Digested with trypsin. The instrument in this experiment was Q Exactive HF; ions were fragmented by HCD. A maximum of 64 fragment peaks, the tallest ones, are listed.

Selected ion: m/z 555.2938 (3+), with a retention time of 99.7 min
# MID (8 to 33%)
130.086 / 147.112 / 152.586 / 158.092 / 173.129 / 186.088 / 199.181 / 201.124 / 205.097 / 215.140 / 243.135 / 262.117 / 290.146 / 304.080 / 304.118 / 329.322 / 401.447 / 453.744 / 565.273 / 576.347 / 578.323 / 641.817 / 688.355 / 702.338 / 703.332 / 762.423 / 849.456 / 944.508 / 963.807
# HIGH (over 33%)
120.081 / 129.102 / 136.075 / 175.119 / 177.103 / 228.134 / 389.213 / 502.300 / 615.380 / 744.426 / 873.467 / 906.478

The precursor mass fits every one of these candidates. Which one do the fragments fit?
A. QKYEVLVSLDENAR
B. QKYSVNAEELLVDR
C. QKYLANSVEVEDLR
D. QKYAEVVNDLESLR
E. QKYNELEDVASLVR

B fits best.

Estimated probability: 0.99
What each peak is: {"175.119": "y1", "290.146": "y2", "389.213": "y3", "502.300": "y4", "615.380": "y5", "744.426": "y6", "873.467": "y7", "944.508": "y8", "158.092": "y1-NH3", "120.081": "b2-H2O^2+", "186.088": "internal-NA", "215.140": "internal-EL-CO", "243.135": "internal-EL", "136.075": "Y immonium"}